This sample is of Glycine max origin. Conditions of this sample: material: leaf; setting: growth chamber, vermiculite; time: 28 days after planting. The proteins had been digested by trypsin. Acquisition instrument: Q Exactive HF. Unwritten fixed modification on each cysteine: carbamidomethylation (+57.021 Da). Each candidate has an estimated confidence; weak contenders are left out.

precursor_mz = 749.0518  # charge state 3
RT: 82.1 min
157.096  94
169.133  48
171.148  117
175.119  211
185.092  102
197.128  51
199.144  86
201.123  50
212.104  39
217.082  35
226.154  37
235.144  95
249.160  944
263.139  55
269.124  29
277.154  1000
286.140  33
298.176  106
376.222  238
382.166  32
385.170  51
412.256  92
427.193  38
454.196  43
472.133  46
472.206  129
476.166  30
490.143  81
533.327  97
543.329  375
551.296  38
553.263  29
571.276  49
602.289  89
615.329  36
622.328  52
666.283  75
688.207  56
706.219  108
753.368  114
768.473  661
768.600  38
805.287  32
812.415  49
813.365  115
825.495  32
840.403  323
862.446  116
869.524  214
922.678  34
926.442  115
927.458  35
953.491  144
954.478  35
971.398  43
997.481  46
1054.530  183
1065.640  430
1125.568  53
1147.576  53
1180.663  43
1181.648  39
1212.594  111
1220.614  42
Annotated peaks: y1 +R 175.119, y5 543.329, y7 +PK 768.473, y8 +T 869.524, y10 +PV 1065.640, y10(2+) 533.327, y11 +D 1180.663, b2 +IY 277.154, b3 +V 376.222, a2 249.160, int(PV-CO) 169.133, int(VV-CO) 171.148, int(PV) 197.128, int(VV) 199.144, int(VT) 201.123, int(TD) 217.082, int(PK) 226.154, int(YV-CO) 235.144, int(YV) 263.139, int(PVT) 298.176
Interpretation: IYVVTDSGDDDPVTPKPGTLR
Confidence: strong
Calculated mass: 2244.1274 Da
Error: +2.7 ppm
Intensity explained: 61%
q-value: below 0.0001
Residues whose order the peaks leave open: I1-Y2, V4-D10, P12-V13, P15-K16, P17-L20
Probably co-isolated: AGTGSATLSMAYAAAR, charge 2, m/z 749.87; its peaks: y5 551.296, y6 622.328, y7 753.368, y8 840.403, y9 953.491, y10 1054.530, y11 1125.568